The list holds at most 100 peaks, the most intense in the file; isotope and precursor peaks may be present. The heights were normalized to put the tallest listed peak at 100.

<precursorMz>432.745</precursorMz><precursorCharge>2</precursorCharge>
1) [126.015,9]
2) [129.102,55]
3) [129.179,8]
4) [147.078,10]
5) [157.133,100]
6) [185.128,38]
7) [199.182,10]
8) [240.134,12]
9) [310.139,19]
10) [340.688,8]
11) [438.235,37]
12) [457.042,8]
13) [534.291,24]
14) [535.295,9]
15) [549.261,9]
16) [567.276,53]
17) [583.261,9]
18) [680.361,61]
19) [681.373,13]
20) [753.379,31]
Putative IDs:
  ALIEKYQ, 99%
Modifications: none
Calculated mass: 863.4753 Da
Matched intensity: 70%
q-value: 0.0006
Protein: Delta-aminolevulinic acid dehydratase (CPZ25_016795, A0A4P9CDF0)
Location: 315-321
Residues the ladder does not order: A1-L2
Peak annotations:
ion	m/z
y1	147.078
a2	157.133
b2	185.128
y2	310.139
y5^2	340.688
y3	438.235
internal IEKY	534.291
internal IEKY 13C	535.295
y4-H2O	549.261
y4	567.276
y5	680.361

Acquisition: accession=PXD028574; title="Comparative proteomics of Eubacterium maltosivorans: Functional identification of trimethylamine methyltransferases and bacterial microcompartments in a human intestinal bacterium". The origin of the sample is Eubacterium maltosivorans. Sample conditions: material: cells; medium: basal medium with 2.5 g/L peptone and 2.5 g/L yeast extract; treatment: carnitine; dose: 20 mM; time: late exponential phase. Digestion of the proteins employed trypsin. Instrument and fragmentation method: Orbitrap Exploris 480, HCD.